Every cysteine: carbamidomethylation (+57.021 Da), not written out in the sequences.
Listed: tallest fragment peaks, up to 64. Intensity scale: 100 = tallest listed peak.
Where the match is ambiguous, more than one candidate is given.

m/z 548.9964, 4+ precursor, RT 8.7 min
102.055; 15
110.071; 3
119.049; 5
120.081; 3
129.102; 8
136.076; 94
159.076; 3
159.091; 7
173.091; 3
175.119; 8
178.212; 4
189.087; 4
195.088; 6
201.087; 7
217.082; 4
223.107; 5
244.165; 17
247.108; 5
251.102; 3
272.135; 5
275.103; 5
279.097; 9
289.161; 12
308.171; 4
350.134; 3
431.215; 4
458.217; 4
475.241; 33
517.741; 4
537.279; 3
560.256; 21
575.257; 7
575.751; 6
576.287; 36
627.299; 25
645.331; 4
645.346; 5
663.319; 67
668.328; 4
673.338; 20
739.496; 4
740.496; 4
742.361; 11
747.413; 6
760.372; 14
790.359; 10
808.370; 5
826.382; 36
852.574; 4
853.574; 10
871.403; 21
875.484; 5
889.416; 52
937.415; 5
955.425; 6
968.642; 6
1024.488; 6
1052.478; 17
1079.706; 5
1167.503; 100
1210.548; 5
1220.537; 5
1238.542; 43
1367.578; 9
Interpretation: GHLHDLSEYDAEYSTWNR
Certainty: 99%
Mods: none | Chemical formula: C96H133N27O33 | Intensity explained: 82% | Measured neutral mass: 2191.956 Da
Labelled peaks:
102.06 E immonium
110.07 H immonium
136.08 Y immonium
159.09 W immonium
173.09 int. AE-CO
175.12 y1
189.09 int. ST
195.09 b2
201.09 int. AE
217.08 int. SE
223.11 int. YS-CO
251.10 int. YS
272.14 y2-NH3
279.10 int. YD
289.16 y2
308.17 b3
350.13 int. YDA
458.22 y3-NH3
475.24 y3
517.74 b9-H2O++
560.26 b5
576.29 y4
645.35 a6
663.32 y5
673.34 b6
742.36 b7-H2O
760.37 b7
808.37 y6-H2O
826.38 y6
871.40 b8-H2O
889.42 b8
937.42 y7-H2O
955.43 y7
1024.49 a9
1052.48 b9
1167.50 b10
1210.55 a11
1220.54 b11-H2O
1238.54 b11
1367.58 b12

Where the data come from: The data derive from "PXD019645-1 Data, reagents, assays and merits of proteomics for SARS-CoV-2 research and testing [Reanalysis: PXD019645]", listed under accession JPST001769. The protease here was trypsin. The instrument used was Orbitrap Fusion Lumos.